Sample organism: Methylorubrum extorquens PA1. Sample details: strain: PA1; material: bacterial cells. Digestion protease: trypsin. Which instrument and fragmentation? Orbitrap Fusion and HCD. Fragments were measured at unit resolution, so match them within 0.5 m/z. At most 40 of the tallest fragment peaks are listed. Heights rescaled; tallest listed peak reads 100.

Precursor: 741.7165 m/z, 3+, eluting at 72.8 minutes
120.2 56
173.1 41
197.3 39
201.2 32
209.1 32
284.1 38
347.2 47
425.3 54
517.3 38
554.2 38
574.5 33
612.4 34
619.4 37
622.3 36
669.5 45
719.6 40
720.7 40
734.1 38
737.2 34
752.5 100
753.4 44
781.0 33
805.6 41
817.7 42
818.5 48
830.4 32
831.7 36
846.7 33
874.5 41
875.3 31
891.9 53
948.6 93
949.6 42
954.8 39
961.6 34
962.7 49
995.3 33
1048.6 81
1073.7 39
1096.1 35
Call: HAPWLFPVVGASSGGSVQVDGR [90%]
Mass error: +2.0 ppm
Intensity explained: 36%
Marked peaks: 120.2 = F immonium, 347.2 = y3, 425.3 = b7^2, 574.5 = y5, 752.5 = b6, 753.4 = b6+i, 874.5 = y9, 948.6 = b8, 949.6 = b8+i, 961.6 = y10, 1048.6 = y11